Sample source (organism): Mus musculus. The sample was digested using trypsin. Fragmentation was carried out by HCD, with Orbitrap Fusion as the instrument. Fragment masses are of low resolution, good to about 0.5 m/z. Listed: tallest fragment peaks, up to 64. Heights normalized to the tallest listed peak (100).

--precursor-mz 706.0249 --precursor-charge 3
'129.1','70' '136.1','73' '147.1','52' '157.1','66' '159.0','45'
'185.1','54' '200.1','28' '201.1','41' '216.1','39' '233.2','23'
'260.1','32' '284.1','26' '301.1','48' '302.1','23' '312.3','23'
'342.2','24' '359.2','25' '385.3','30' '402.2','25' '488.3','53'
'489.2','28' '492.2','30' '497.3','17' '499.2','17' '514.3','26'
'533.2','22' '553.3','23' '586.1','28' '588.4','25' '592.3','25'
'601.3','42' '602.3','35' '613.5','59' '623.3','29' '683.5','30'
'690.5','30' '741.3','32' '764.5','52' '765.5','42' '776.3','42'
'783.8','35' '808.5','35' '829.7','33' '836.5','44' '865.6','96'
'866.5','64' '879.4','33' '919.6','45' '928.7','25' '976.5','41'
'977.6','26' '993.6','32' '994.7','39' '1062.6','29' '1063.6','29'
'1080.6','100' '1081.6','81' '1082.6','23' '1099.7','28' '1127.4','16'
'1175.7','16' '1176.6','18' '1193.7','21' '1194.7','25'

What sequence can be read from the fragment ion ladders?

In neutral form, the 3+ precursor at m/z 706.0249 has a mass of 2115.053 Da.

y ladder from the C-terminus, baseline water + proton = 19.018:
y1 147.1: +128.1 = K/Q
y2 260.1: +113.0 = L/I
y3 359.2: +99.1 = V
y4 488.3: +129.1 = E
y5 601.3: +113.0 = L/I
y6 764.5: +163.2 = Y
y7 865.6: +101.1 = T
y8 993.6: +128.0 = K/Q
y9 1080.6: +87.0 = S
y10 1193.7: +113.1 = L/I
Last y -> MH+ (whole peptide): 922.4 = an unassigned stretch

b-ion series, N-terminus onward, starting at 1.007 (a proton):
b? 301.1: +300.1 = perhaps H + Y, or N + W (order unknown)
b? 402.2: +101.1 = T
b? 533.2: +131.0 = M
b? 776.3: +243.1 = perhaps D + K/Q, or E + N, or G + W, or R + S (order unknown)

The complement of y 1193.7 lies 147.1 from b 776.3: F

What the steps support is [gap 300.1]TM[gap 243.1]FLS(K/Q)TYLEVL(K/Q); they leave the rest open. Any L could be I.

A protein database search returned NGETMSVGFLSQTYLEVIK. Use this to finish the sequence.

The gap of 300.1 is NGE, calculated 300.107.
The gap of 243.1 is SVG, calculated 243.122.
The whole peptide comes to 2115.056 Da, against 2115.053 measured.

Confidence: 99%
Peaks accounted for: 147.1: y1 +K, 260.1: y2 +I, 359.2: y3 +V, 488.3: y4 +E, 601.3: y5 +L, 764.5: y6 +Y, 865.6: y7 +T, 993.6: y8 +Q, 497.3: y8²⁺, 1080.6: y9 +S, 1193.7: y10 +L, 301.1: b3 +NGE, 402.2: b4 +T, 533.2: b5 +M, 776.3: b8 +SVG, 879.4: b16²⁺, 129.1: y1-H2O, 342.2: y3-NH3, 1062.6: y9-H2O, 1063.6: y9-NH3, 1175.7: y10-H2O, 1176.6: y10-NH3, 588.4: y10-H2O²⁺, 690.5: y12-H2O²⁺, 284.1: b3-NH3, 553.3: b11-H2O²⁺, 136.1: imm. Y, 866.5: y7+i, 1081.6: y9+i